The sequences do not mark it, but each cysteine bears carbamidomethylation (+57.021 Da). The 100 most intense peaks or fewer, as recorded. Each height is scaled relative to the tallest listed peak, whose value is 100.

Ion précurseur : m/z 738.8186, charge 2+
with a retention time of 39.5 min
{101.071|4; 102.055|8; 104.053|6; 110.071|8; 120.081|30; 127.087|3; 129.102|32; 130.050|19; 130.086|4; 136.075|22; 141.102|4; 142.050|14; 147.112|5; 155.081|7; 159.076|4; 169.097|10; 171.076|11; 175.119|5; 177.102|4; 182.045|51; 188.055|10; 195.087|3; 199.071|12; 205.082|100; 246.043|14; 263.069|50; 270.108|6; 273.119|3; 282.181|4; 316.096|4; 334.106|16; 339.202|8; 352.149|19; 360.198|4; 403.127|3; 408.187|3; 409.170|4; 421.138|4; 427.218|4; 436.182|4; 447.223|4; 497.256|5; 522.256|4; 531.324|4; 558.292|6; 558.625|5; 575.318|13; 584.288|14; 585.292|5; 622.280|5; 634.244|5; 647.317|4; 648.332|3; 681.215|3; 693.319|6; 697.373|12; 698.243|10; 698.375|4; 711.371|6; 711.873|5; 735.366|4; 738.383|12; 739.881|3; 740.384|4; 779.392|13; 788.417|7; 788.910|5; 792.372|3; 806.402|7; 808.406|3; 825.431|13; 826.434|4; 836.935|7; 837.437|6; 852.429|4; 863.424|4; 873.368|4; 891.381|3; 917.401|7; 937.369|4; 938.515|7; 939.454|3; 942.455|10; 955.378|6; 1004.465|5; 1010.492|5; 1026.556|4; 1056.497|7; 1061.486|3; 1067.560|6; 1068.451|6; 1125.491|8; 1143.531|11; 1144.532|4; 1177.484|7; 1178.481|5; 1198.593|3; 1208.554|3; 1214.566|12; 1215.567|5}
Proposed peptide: DM[Oxidation]ASNYKELGFQ[Deamidated]G
Estimated probability: 90%
Mods: oxidation on M2 and deamidation on Q12
Theoretical neutral mass: 1475.6239 Da
Mass error: -0.8 ppm
Bond coverage: 9 of 12
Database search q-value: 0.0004
Source protein: Myoglobin (MB, P02144)
Organism: Homo sapiens
Precursor neutral mass: 1475.623 Da
Order not shown by the fragments: D1-M2, K7-E8, Q12-G13
Labelled peaks: 205.082 = y2+, 352.149 = y3+, 409.170 = y4+, 522.256 = y5+, 779.392 = y7+, 942.455 = y8+, 1056.497 = y9+, 1143.531 = y10+, 1214.566 = y11+, 263.069 = b2+, 334.106 = b3+, 421.138 = b4+, 698.243 = b6+, 955.378 = b8+, 1125.491 = b10+, 188.055 = y2-NH3+, 199.071 = b2-CH4SO+, 270.108 = b3-CH4SO+, 316.096 = b3-H2O+, 403.127 = b4-H2O+, 634.244 = b6-CH4SO+, 681.215 = b6-NH3+, 891.381 = b8-CH4SO+, 937.369 = b8-H2O+, 1004.465 = b9-CH4SO+, 1061.486 = b10-CH4SO+, 1208.554 = b11-CH4SO+, 159.076 = int AS, 273.119 = int ASN, 436.182 = int ASNY, 447.223 = int ELGF, 102.055 = imm E, 104.053 = imm M, 120.081 = imm F, 136.075 = imm Y, 1144.532 = y10+ isotope, 1215.567 = y11+ isotope

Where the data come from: The analysed material came from Homo sapiens. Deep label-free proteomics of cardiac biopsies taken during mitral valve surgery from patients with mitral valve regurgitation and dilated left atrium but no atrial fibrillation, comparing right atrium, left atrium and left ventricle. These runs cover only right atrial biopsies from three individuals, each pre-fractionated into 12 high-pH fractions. Experimental condition: material: right atrium biopsy; clinical group: mitral valve regurgitation; fraction: 3. Protein cleavage by trypsin. These are HCD spectra acquired on Q Exactive.